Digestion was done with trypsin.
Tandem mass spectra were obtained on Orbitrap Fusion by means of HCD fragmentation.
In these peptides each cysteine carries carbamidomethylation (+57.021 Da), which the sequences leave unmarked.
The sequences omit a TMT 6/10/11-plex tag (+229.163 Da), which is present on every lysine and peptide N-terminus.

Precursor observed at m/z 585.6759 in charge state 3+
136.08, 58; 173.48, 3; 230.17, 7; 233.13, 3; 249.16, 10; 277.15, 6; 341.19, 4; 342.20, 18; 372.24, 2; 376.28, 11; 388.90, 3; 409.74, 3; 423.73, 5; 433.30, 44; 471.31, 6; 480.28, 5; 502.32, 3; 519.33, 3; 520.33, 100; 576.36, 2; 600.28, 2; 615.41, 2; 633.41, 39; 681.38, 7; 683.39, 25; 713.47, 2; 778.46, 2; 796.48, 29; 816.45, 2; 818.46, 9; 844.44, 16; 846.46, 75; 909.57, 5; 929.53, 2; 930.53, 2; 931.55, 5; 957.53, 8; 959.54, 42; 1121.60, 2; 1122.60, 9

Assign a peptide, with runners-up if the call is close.
AAVDPYLYLSGK [near certain]

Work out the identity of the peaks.
520.33: y3
846.46: b6
136.08: imm Y
433.30: y2
959.54: b7
633.41: y4
796.48: y5
683.39: b5
376.28: y1
249.16: int. YL-CO
818.46: a6
1122.60: b8
230.17: tag ion
277.15: int. YL
471.31: b3
931.55: a7
909.57: y6
502.32: y3-H2O
778.46: y5-H2O
372.24: b2
615.41: y4-H2O

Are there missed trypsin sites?
There are none.

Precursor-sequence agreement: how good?
The calculated m/z equals 585.6746; accordingly, the error equals +2.2 ppm.